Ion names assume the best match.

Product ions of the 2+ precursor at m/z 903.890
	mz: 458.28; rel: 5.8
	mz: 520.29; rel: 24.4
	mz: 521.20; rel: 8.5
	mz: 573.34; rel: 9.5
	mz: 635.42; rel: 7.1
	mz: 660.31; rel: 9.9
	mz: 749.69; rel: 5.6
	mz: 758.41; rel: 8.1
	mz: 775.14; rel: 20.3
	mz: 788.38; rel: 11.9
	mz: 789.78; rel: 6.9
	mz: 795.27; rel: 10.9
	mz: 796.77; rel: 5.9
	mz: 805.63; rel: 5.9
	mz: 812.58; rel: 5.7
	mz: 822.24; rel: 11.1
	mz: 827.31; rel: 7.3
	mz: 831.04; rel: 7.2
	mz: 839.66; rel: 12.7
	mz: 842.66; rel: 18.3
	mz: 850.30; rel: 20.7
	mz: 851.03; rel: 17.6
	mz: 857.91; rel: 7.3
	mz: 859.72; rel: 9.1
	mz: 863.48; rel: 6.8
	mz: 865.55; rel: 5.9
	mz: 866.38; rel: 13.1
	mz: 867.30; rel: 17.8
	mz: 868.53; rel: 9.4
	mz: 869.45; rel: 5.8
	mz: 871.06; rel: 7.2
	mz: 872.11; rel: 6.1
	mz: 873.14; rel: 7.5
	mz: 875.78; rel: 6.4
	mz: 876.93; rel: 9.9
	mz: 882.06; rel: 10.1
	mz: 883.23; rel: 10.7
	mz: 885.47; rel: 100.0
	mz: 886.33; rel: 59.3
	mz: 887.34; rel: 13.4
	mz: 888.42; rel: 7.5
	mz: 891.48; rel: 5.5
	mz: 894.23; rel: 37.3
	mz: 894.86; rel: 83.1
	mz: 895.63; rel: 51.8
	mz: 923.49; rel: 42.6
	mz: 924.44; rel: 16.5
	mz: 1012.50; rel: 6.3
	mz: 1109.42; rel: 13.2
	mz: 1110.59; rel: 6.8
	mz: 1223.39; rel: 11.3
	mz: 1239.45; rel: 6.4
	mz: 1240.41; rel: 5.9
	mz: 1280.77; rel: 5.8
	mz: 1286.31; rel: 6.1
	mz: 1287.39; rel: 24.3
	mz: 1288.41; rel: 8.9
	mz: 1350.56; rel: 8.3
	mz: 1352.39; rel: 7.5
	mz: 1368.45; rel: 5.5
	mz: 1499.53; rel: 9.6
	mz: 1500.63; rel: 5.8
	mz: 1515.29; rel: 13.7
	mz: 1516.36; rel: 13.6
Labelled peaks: 520.29: y6, 635.42: y7 +D, 795.27: y8 +C(cam), 923.49: y10 +GA, 1109.42: y11 +W, 1223.39: y12 +N, 1352.39: y13 +E, 1499.53: y14 +F, 1012.50: b8, 1287.39: b10 +C(cam)D, 867.30: b6-NH3, 866.38: y9 or b6-H2O, 894.86: precursor-H2O(2+), 521.20: y6 isotope, 1110.59: y11 isotope, 1288.41: b10 isotope, 1500.63: y14 isotope
Sequences that fit:
  YK(ox)FENWGAC(cam)DGGTGTK - 99%
Chemical formula: C78H111N21O27S | Theoretical neutral mass: 1805.7679 Da | Share of listed intensity explained: 32% | Source protein: Midkine (MDK, P21741) | Residues: 86-101 | Taxon: Homo sapiens

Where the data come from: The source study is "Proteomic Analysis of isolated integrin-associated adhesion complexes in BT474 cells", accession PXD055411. Organism of origin: Homo sapiens. Recorded for this sample: strain: BT474; material: isolated integrin-associated adhesion complexes. Spectra were acquired on LTQ FT. MS2 resolution: low (0.5 m/z tolerance).